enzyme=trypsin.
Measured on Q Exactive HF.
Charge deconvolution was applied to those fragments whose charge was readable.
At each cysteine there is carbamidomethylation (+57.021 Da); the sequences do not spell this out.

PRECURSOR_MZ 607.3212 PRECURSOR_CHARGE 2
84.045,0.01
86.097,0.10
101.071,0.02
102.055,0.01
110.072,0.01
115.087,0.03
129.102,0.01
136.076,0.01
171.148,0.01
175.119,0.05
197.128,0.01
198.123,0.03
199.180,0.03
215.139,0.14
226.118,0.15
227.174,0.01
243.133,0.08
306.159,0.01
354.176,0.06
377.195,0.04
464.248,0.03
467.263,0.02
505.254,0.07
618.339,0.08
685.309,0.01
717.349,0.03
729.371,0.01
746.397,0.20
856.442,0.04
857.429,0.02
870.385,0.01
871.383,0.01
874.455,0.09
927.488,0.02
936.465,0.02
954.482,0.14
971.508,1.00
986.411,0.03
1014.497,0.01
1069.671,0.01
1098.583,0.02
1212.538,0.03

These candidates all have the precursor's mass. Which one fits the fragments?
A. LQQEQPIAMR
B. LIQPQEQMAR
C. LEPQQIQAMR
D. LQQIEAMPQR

LEPQQIQAMR, labeled C.

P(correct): 99%
Marked peaks: 84.05 = immonium E-H2O, 86.10 = immonium L/I, 101.07 = immonium Q, 102.06 = immonium E, 175.12 = y1, 198.12 = int(PQ-CO), 215.14 = a2, 226.12 = int(PQ), 243.13 = b2, 306.16 = y2, 354.18 = int(PQQ), 377.20 = y3, 467.26 = int(PQQI), 505.25 = y4, 618.34 = y5, 729.37 = y6-NH3, 746.40 = y6, 857.43 = y7-NH3, 874.46 = y7, 954.48 = y8-NH3, 971.51 = y8